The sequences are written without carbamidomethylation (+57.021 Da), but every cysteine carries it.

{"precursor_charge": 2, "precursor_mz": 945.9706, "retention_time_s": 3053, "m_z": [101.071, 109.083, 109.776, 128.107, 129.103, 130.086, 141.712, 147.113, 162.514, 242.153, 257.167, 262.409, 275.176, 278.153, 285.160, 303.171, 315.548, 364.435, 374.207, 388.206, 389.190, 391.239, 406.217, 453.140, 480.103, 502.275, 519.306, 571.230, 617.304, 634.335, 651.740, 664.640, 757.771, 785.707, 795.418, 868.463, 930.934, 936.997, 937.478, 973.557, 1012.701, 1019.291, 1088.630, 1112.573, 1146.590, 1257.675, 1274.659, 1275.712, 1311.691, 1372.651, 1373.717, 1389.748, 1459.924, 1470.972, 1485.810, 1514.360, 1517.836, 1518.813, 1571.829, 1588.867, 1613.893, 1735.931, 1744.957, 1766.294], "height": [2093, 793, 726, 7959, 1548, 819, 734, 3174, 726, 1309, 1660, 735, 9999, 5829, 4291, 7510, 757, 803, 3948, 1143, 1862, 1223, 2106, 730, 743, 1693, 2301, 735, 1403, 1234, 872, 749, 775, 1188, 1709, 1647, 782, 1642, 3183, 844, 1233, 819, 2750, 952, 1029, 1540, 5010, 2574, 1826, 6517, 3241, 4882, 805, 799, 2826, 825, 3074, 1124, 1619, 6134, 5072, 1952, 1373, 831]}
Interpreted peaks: {"y1 +K": 147.113, "y2 +M": 278.153, "y3 +Q": 406.217, "y4 +I": 519.306, "y5 +D": 634.335, "y11": 1274.659, "b2 +[Acetyl]-IF": 303.171, "b3 +A": 374.207, "b4 +Q": 502.275, "b5 +D": 617.304, "b12": 1372.651, "y1-H2O": 129.103, "y1-NH3": 130.086, "y3-H2O": 388.206, "y3-NH3": 389.190, "b2-H2O": 285.160, "a1": 128.107, "a2": 275.176, "precursor-NH3²⁺": 937.478, "int IQ": 242.153, "imm Q": 101.071}
Peptide call: [Acetyl]-IFAQDGEGQRIDIQMK (secure)
Calculated monoisotopic mass: 1889.9305 Da; Precursor error: -2.1 ppm; Matched intensity: 52%; Protein: Filamin-B (FLNB, O75369); Position in protein: 682-697; Taxon: Homo sapiens; Order taken from the database: I1-F2, G6-I11

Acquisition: Organism: Homo sapiens. enzyme=trypsin. Fragmentation was carried out by HCD.